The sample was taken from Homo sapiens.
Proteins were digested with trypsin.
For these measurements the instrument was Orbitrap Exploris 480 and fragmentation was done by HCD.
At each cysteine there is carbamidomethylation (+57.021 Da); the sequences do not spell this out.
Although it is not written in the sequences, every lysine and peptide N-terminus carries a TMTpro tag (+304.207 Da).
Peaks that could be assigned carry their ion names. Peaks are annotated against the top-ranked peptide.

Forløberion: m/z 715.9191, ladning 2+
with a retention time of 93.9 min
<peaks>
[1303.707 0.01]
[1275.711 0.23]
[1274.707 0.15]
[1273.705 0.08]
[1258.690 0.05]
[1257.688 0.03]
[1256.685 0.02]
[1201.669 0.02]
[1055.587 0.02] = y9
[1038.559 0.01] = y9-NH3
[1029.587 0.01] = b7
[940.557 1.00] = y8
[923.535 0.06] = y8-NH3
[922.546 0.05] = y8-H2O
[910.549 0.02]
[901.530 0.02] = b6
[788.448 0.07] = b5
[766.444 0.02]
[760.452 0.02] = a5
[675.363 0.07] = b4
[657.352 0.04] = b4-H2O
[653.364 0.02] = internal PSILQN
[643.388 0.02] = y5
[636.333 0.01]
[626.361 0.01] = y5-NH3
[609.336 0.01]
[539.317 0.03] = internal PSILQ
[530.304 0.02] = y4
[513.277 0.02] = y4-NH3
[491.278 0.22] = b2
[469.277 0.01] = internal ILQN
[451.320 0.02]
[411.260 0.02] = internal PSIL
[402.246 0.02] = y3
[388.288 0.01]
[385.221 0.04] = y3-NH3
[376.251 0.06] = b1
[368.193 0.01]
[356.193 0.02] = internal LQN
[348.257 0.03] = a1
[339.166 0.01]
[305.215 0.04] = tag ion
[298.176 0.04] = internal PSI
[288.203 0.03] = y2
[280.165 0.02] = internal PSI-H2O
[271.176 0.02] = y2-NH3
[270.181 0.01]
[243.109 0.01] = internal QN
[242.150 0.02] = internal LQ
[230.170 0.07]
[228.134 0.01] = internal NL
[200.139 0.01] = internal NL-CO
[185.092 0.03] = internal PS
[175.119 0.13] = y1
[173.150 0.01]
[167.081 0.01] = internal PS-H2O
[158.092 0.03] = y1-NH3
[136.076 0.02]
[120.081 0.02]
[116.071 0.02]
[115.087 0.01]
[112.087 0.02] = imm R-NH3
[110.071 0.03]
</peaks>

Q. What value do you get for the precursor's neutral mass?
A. M = (m/z − 1.00728) × 2 = 1429.824 Da.

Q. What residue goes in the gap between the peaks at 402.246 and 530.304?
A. A gap of 128.058 fits glutamine (Q), residue mass 128.059.

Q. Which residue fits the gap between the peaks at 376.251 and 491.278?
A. Difference 115.027, in line with aspartate (D) (residue mass 115.027).

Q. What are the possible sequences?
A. {"ADPSILQNLR": 0.99}

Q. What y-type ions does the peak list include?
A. y1, y2, y3, y4, y5, y8 and y9.

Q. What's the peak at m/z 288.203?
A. The peak at m/z 288.203 is y2: the last 2 residues (LR), charge 1+.

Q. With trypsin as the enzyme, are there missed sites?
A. There are none.